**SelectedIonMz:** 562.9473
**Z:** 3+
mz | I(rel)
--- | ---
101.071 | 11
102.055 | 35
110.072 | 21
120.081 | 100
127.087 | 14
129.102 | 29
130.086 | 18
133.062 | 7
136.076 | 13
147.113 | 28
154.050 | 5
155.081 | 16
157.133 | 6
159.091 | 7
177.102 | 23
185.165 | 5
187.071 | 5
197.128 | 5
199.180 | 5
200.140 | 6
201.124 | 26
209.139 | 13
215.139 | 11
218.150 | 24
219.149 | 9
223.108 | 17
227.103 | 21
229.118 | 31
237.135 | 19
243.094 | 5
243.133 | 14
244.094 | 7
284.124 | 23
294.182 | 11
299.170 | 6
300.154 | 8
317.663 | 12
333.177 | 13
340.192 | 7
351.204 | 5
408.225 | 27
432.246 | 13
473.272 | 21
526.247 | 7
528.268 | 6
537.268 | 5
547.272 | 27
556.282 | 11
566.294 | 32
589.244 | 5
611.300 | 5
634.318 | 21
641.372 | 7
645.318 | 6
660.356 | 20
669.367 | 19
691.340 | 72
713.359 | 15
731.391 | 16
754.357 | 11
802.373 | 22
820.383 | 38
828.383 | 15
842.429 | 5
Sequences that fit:
#1 VELEGPEIEGPEGGFK, tentative
#2 VEIEGPEIEGPEGGFK, tentative
#3 IELEGPDIEGPEGGFK, doubtful
Precursor neutral mass: 1685.820 Da
Fragment ions under the best match: [(102.055, "imm E"), (120.081, "imm F"), (127.087, "internal GP-CO"), (129.102, "y1-H2O"), (130.086, "y1-NH3"), (147.113, "y1"), (155.081, "internal GP"), (187.071, "internal EG"), (201.124, "a2"), (215.139, "internal EL-CO"), (227.103, "internal PE"), (229.118, "b2"), (243.133, "internal EL"), (244.094, "internal EGG"), (284.124, "internal EGP"), (294.182, "y2"), (300.154, "internal LEG"), (317.663, "y6++"), (351.204, "y3"), (408.225, "y4"), (526.247, "internal PEIEG"), (528.268, "b5"), (537.268, "y5"), (634.318, "y6"), (691.340, "y7"), (754.357, "b7"), (802.373, "y8-H2O"), (820.383, "y8")]

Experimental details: This sample is of Danio rerio origin. 25 larval heads lysed in LYSE buffer with beads and sonication; iST kit (PreOmics) digestion; C18 nano-LC (Ultimate 3000 RSLCnano) on Q Exactive, HCD; MaxQuant label-free quantification. Protease: trypsin. Data acquired on Q Exactive. Fragment m/z values are singly charged equivalents where a charge could be assigned, and as recorded otherwise.